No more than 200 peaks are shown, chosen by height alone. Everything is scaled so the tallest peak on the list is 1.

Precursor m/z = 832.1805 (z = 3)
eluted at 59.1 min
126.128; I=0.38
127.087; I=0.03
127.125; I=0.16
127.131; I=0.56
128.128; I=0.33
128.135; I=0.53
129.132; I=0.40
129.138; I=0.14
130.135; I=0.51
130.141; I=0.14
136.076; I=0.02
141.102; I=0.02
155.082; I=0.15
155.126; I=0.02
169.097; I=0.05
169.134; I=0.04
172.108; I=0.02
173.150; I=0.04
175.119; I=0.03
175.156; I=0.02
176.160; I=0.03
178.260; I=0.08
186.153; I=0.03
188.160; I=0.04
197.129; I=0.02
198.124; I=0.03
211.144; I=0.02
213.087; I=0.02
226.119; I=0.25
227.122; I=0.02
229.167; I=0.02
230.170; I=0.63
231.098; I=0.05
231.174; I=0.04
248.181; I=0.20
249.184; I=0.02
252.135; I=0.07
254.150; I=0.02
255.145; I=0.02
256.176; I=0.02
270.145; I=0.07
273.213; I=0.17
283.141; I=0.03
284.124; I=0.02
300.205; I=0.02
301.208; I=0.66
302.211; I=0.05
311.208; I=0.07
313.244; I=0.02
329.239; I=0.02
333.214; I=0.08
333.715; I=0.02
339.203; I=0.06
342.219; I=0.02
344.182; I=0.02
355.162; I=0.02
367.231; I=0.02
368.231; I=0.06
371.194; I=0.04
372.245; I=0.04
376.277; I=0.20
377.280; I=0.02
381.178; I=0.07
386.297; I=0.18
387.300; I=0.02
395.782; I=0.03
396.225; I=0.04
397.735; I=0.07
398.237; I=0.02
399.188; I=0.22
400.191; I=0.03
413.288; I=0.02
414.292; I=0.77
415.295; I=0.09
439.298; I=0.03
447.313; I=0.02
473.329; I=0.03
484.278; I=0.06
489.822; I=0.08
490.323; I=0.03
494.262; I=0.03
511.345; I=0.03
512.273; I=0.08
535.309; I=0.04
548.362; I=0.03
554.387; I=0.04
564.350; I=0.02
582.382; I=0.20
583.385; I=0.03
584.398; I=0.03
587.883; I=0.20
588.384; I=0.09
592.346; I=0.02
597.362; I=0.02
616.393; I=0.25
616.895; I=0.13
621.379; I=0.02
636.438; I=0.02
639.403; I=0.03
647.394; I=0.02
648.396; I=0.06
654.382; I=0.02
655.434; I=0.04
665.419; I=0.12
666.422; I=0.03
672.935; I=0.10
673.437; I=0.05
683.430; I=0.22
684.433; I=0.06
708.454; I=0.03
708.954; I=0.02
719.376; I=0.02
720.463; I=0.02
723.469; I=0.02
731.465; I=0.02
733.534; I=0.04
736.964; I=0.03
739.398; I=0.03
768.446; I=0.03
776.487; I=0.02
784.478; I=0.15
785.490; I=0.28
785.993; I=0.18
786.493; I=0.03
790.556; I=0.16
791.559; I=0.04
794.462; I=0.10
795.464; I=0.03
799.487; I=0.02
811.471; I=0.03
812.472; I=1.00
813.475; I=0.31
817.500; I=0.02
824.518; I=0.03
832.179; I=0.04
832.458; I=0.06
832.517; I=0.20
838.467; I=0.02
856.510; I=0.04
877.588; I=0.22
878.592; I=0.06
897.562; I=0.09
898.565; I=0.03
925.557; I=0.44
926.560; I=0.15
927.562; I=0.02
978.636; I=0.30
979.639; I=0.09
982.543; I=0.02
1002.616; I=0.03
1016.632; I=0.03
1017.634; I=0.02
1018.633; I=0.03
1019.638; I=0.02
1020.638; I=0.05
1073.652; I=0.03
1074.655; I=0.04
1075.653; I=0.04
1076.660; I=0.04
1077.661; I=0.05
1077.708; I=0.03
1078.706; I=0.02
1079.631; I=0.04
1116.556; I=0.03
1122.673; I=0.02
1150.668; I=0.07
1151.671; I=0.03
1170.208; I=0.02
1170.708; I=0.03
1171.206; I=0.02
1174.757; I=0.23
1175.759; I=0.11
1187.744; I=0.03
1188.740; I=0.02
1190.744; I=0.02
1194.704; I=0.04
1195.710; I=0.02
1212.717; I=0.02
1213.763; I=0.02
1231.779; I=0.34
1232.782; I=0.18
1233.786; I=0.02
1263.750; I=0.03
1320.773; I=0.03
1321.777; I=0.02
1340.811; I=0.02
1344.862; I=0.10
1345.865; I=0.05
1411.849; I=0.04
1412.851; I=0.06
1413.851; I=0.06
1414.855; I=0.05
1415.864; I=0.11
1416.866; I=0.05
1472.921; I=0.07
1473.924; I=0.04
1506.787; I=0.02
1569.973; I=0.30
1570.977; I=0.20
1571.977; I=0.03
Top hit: (+229.16)-ALPATEIPGALGPVTSGK(+229.16)K(+229.16)
How sure: firm
Modifications: a TMT 6/10/11-plex tag on the N-terminus, a TMT 6/10/11-plex tag on K18 and a TMT 6/10/11-plex tag on K19 | Chemical formula: C105[13C]12H199N24[15N]3O31 | Bonds covered: 18 of 18 | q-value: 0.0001 | Protein match: Ribosomal L1 domain-containing protein 1 (Rsl1d1, G3GWL7) | Position in protein: 388-406 | Residues the ladder does not order: none
Peak assignments: 812.472 b6+; 414.292 b2+; 301.208 b1+; 230.170 whole tag; 127.131 tag reporter; 128.135 tag reporter; 130.135 tag reporter; 925.557 b7+; 129.132 tag reporter; 126.128 tag reporter; 1231.779 y8+; 128.128 tag reporter; 813.475 b6+ isotope; 1569.973 y12+; 978.636 y5+; 785.490 y12++; 226.119 internal PGA; 616.393 y8++; 1174.757 y7+; 877.588 y4+; 683.430 b5+; 399.188 internal PATE; 1570.977 y12+ isotope; 582.382 b4+; 587.883 y7++; 376.277 y1+; 386.297 a2+; 785.993 y12++ isotope; 1232.782 y8+ isotope; 273.213 a1+; 127.125 tag reporter; 790.556 y3+; 784.478 a6+; 926.560 b7+ isotope; 155.082 internal PG; 130.141 tag reporter; 129.138 tag reporter; 616.895 y8++ isotope; 665.419 b5-H2O+; 1175.759 y7+ isotope; 794.462 b6-H2O+; 672.935 y9++; 1344.862 y9+; 415.295 b2+ isotope; 897.562 a7+; 979.639 y5+ isotope; 588.384 y7++ isotope; 489.822 y5++; 512.273 internal PATEI; 252.135 internal PAT-H2O; 1472.921 y11+; 1150.668 b10+; 270.145 internal PAT; 878.592 y4+ isotope; 339.203 internal IPGA; 684.433 b5+ isotope; 169.097 internal PA; 1345.865 y9+ isotope; 231.098 internal TE; 673.437 y9++ isotope; 302.211 b1+ isotope; 231.174 whole tag isotope; 1473.924 y11+ isotope; 733.534 y2+; 396.225 internal PGALG; 655.434 a5+; 832.179 prec+++; 169.134 internal PV-CO; 554.387 a4+; 1079.631 b9+; 791.559 y3+ isotope; 898.565 a7+ isotope; 583.385 b4+ isotope; 1151.671 b10+ isotope; 511.345 b3+; 795.464 b6-H2O+ isotope; 786.493 y12++ 2nd isotope; 439.298 y4++; 400.191 internal PATE isotope; 1571.977 y12+ 2nd isotope; 666.422 b5-H2O+ isotope; 1077.708 y6+; 127.087 internal PG-CO; 708.454 y10++; 736.964 y11++; 1320.773 b12+; 490.323 y5++ isotope; 1263.750 b11+; 395.782 y3++; 197.129 internal PV; 1122.673 a10+; 387.300 a2+ isotope; 799.487 internal PVTSGK(+229.16); 377.280 y1+ isotope; 344.182 internal TEI; 213.087 internal TE-H2O; 708.954 y10++ isotope; 141.102 internal PA-CO; 1213.763 y8-H2O+; 1078.706 y6+ isotope; 211.144 internal LP; 1233.786 y8+ 2nd isotope; 1321.777 b12+ isotope; 227.122 internal PGA isotope; 927.562 b7+ 2nd isotope; 776.487 y12-H2O++; 254.150 internal GPV

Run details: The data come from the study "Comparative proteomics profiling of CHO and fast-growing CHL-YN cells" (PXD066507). Biological source: Cricetulus griseus. Experimental condition: tmt channels: CHO-K1-IgG cells, CHL-YN-IgG cells, lung tissue (triplicates); fraction: 24. The peptides come from proteins digested with trypsin. The instrument was Orbitrap Fusion Lumos, and the fragmentation method was HCD.